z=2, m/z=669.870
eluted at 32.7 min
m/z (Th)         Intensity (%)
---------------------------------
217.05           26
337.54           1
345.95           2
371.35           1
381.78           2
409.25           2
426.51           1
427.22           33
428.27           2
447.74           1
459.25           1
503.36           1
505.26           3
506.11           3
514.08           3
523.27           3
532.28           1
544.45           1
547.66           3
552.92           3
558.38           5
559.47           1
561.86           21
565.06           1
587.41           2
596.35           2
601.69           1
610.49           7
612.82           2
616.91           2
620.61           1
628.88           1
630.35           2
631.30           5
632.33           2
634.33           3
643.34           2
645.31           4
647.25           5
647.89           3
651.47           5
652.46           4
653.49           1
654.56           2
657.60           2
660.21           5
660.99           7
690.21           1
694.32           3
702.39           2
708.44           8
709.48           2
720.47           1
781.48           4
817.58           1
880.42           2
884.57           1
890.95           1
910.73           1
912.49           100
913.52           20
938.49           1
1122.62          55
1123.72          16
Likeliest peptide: RSGASVSGPIPLPT [confident]
Modifications: none | Elemental formula: C58H99N17O19 | Matched intensity: 74% | Bond coverage: 6 of 13 | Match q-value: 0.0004 | Protein match: Small ribosomal subunit protein uS10 (rpsJ, P21471) | Location: 31-44 | Precursor neutral mass: 1337.725 Da | Peptide ends: one end was not made by the enzyme | Order not shown by the fragments: R1-V6, P9-I10, P13-T14
Fragment annotation: 217.05 = y2 | 427.22 = y4 | 694.32 = y7 | 558.38 = b6 | 645.31 = b7 | 702.39 = b8 | 912.49 = b10 | 505.26 = b11^2 | 1122.62 = b12 | 561.86 = b12^2 | 409.25 = y4-H2O | 523.27 = y5-NH3 | 660.99 = precursor-H2O^2 | 428.27 = y4+i | 559.47 = b6+i | 913.52 = b10+i | 1123.72 = b12+i

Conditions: Material from Bacillus subtilis subsp. subtilis str. 168 was analysed. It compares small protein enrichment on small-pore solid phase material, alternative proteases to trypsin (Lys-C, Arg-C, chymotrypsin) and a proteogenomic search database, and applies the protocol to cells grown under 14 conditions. Enzymatic digestion was performed using trypsin. Spectra were acquired by CID fragmentation. Fragment masses are of low resolution, good to about 0.5 m/z.